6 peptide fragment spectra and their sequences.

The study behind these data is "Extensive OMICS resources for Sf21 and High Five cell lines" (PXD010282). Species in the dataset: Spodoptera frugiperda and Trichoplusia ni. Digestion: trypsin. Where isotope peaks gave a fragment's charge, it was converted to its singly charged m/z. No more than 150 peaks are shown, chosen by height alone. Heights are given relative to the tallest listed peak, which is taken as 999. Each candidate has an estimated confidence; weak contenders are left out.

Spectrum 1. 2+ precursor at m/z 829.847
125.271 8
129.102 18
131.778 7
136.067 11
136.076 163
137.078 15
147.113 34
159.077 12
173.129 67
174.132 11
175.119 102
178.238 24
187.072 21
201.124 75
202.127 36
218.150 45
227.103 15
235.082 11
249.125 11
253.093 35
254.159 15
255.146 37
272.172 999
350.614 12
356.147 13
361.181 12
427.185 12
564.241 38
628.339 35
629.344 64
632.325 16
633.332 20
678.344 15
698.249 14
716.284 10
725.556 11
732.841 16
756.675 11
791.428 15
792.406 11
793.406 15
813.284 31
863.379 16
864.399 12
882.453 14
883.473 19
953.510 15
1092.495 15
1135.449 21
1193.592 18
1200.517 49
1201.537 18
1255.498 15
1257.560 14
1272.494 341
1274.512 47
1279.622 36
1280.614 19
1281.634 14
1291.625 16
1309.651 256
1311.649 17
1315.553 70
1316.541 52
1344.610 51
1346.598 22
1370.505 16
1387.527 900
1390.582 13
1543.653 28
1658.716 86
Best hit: DHPYYDTIMNDPR with a sodium ion in place of a proton (+21.982 Da); the site is not settled
Reliability: 0.90
Interpreted peaks: 136.076 -> imm Y; 137.078 -> imm Y 13C; 175.119 -> y(1); 235.082 -> b(2)-H2O; 253.093 -> b(2); 254.159 -> y(2)-H2O; 255.146 -> y(2)-NH3; 272.172 -> y(2); 813.284 -> b(6); 1272.494 -> b(10); 1370.505 -> b(11)-NH3; 1387.527 -> b(11); 1543.653 -> y(12)

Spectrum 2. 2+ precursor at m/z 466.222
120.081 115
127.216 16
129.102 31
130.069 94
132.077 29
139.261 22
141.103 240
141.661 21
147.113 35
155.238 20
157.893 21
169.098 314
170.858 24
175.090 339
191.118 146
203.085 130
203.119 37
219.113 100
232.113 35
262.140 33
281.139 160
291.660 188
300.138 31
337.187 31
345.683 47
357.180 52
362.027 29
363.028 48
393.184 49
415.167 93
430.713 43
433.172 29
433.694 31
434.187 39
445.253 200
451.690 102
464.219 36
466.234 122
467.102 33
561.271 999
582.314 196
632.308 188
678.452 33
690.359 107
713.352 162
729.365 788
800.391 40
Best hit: MAPAPAMDK
Reliability: 0.99
Bonds covered: 8 of 8
Interpreted peaks: 129.102 -> y(1)-H2O; 141.103 -> int. AP-CO; 147.113 -> y(1); 169.098 -> int. AP; 175.090 -> a(2); 203.085 -> b(2); 262.140 -> y(2); 281.139 -> y(5)++; 300.138 -> b(3); 337.187 -> int. APAP; 393.184 -> y(3); 415.167 -> int. PAMD; 464.219 -> y(4); 561.271 -> y(5); 632.308 -> y(6); 729.365 -> y(7); 800.391 -> y(8)

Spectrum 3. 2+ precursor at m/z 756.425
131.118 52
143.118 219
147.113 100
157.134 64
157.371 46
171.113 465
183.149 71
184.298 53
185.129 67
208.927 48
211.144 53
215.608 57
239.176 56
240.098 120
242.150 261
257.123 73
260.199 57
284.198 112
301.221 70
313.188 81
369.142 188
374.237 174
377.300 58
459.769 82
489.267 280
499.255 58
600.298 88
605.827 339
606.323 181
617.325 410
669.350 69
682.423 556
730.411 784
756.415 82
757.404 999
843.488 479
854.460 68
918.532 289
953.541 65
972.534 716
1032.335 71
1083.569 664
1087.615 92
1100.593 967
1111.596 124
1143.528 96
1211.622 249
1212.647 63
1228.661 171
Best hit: VALQQEIIQN[+0.9840]NIK
Reliability: 0.95
Bonds covered: 11 of 12
Interpreted peaks: 143.118 -> a(2); 147.113 -> y(1); 157.134 -> int. AL-CO; 171.113 -> b(2); 185.129 -> int. AL; 242.150 -> int. LQ; 257.123 -> int. QQ; 260.199 -> y(2); 284.198 -> b(3); 313.188 -> int. ALQ; 374.237 -> y(3); 489.267 -> y(4); 499.255 -> int. LQQE; 600.298 -> y(5)-NH3; 605.827 -> y(10)-H2O++; 617.325 -> y(5); 669.350 -> b(6); 730.411 -> y(6); 843.488 -> y(7); 972.534 -> y(8); 1083.569 -> y(9)-NH3; 1100.593 -> y(9); 1211.622 -> y(10)-NH3; 1228.661 -> y(10)

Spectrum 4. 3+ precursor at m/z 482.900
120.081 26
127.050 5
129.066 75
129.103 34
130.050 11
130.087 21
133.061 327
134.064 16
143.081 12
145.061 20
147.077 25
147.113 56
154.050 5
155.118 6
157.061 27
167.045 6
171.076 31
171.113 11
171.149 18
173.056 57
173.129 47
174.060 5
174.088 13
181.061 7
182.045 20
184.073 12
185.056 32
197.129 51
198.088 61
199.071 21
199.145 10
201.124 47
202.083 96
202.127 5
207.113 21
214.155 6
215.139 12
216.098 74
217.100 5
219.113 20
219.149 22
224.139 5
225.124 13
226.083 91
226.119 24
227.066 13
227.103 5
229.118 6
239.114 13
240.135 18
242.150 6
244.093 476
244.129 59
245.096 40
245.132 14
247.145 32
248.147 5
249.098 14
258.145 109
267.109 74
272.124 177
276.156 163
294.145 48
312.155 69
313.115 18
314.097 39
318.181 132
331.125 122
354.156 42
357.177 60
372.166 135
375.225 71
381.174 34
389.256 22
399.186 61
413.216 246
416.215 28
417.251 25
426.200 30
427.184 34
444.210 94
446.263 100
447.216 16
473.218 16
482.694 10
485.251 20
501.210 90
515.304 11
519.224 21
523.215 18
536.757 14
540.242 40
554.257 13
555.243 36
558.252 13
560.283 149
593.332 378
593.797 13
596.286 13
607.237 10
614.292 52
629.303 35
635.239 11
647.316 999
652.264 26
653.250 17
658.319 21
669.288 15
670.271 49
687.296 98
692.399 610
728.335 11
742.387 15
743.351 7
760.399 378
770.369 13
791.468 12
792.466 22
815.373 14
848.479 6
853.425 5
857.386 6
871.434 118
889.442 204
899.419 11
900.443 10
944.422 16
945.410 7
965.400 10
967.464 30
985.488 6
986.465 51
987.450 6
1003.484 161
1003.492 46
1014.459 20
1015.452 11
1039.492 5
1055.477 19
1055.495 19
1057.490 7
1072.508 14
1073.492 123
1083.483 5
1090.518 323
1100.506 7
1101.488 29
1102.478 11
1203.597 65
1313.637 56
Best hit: N[+0.9840]QLSNEISFHEK
Reliability: 0.95
Next best: NQ[+0.9840]LSNEISFHEK [0.05]
Same sequence; the site is what is uncertain.
Bonds covered: 10 of 11
Interpreted peaks (best match): 120.081 -> imm F; 129.103 -> y(1)-H2O; 130.087 -> y(1)-NH3; 147.113 -> y(1); 173.129 -> int. LS-CO; 174.088 -> int. SN-CO; 184.073 -> int. SN-H2O; 201.124 -> int. LS; 202.083 -> int. SN; 202.127 -> int. LS 13C; 207.113 -> y(3)++; 214.155 -> int. QL-CO; 216.098 -> a(2); 217.100 -> a(2) 13C; 226.083 -> b(2)-H2O; 227.066 -> b(2)-NH3; 239.114 -> int. HE-CO; 242.150 -> int. QL; 244.093 -> b(2); 245.096 -> b(2) 13C; 249.098 -> int. HE-H2O; 258.145 -> y(2)-H2O; 267.109 -> int. HE; 276.156 -> y(2); 313.115 -> int. SNE-H2O; 331.125 -> int. SNE; 354.156 -> int. SFH-H2O; 357.177 -> b(3); 372.166 -> int. SFH; 413.216 -> y(3); 416.215 -> a(4); 426.200 -> b(4)-H2O; 427.184 -> b(4)-NH3; 444.210 -> b(4); 485.251 -> int. ISFH; 501.210 -> int. SFHE; 536.757 -> y(9)-H2O++; 540.242 -> b(5)-H2O; 558.252 -> b(5); 560.283 -> y(4); 593.797 -> y(10)-NH3++; 629.303 -> y(5)-H2O; 647.316 -> y(5); 669.288 -> b(6)-H2O; 670.271 -> b(6)-NH3; 687.296 -> b(6); 742.387 -> y(6)-H2O; 760.399 -> y(6); 871.434 -> y(7)-H2O; 889.442 -> y(7); 986.465 -> y(8)-NH3; 1003.484 -> y(8); 1072.508 -> y(9)-H2O; 1073.492 -> y(9)-NH3; 1090.518 -> y(9); 1203.597 -> y(10)

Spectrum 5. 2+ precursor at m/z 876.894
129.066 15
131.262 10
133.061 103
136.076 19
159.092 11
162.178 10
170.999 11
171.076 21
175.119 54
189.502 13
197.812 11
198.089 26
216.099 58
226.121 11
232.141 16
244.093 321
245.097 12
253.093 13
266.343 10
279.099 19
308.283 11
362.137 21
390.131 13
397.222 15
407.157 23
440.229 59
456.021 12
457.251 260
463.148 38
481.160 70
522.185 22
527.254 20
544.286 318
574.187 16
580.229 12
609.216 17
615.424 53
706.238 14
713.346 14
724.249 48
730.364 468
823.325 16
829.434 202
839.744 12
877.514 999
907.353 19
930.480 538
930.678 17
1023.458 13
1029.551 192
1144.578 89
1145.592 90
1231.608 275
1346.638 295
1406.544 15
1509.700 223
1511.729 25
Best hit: N[+0.9840]QYDSDVTVWSPQGR
Reliability: 0.85
Next best: NQ[+0.9840]YDSDVTVWSPQGR [0.10]
Same sequence; the site is what is uncertain.
Bonds covered: 12 of 14
Interpreted peaks (best match): 136.076 -> imm Y; 159.092 -> imm W; 175.119 -> y(1); 216.099 -> a(2); 226.121 -> int. PQ; 232.141 -> y(2); 244.093 -> b(2); 245.097 -> b(2) 13C; 279.099 -> int. YD; 390.131 -> b(3)-NH3; 407.157 -> b(3); 440.229 -> y(4)-NH3; 457.251 -> y(4); 481.160 -> int. YDSD; 522.185 -> b(4); 527.254 -> y(5)-NH3; 544.286 -> y(5); 609.216 -> b(5); 706.238 -> b(6)-H2O; 724.249 -> b(6); 730.364 -> y(6); 829.434 -> y(7); 930.480 -> y(8); 1029.551 -> y(9); 1144.578 -> y(10); 1231.608 -> y(11); 1346.638 -> y(12); 1509.700 -> y(13)

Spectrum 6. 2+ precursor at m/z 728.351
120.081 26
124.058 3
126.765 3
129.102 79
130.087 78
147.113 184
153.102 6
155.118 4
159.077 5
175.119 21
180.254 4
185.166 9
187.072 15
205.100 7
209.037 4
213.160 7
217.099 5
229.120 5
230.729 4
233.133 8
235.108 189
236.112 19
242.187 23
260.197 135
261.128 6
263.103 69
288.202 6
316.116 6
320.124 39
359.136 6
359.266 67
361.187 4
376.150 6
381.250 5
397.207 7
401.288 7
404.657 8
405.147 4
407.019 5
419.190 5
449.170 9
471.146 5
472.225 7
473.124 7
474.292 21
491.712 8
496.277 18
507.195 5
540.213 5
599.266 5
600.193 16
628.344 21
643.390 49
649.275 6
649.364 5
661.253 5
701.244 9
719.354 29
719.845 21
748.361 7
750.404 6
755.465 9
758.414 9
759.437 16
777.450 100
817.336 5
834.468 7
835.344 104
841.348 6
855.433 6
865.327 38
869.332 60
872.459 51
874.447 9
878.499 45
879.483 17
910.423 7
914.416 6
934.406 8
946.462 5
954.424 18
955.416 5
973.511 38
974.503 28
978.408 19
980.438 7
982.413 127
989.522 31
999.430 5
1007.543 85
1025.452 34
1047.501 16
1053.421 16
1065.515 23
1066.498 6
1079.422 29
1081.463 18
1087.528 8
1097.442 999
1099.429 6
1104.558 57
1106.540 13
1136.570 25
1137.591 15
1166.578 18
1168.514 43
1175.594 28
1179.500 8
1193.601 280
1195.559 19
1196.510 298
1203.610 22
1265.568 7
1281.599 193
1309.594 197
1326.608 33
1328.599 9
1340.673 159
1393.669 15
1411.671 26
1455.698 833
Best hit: DFGEETPALDVLK, carrying a sodium ion in place of a proton (+21.982 Da) at an undetermined site
Reliability: 0.90
Interpreted peaks: 120.081 -> imm F; 129.102 -> y(1)-H2O; 130.087 -> y(1)-NH3; 147.113 -> y(1); 159.077 -> int. GE-CO; 185.166 -> int. VL-CO; 187.072 -> int. GE; 213.160 -> int. VL; 229.120 -> int. LD; 235.108 -> a(2); 236.112 -> a(2) 13C; 242.187 -> y(2)-H2O; 260.197 -> y(2); 263.103 -> b(2); 320.124 -> b(3); 359.266 -> y(3); 397.207 -> int. PALD; 449.170 -> b(4); 474.292 -> y(4); 496.277 -> int. PALDV; 600.193 -> b(5); 701.244 -> b(6); 719.354 -> p-H2O++; 719.845 -> p-NH3++; 755.465 -> y(7); 869.332 -> b(8); 954.424 -> a(9); 982.413 -> b(9); 989.522 -> y(9)-H2O; 1007.543 -> y(9); 1079.422 -> b(10)-H2O; 1097.442 -> b(10); 1168.514 -> a(11); 1175.594 -> y(11)-H2O; 1193.601 -> y(11); 1196.510 -> b(11); 1281.599 -> a(12); 1309.594 -> b(12); 1340.673 -> y(12); 1455.698 -> p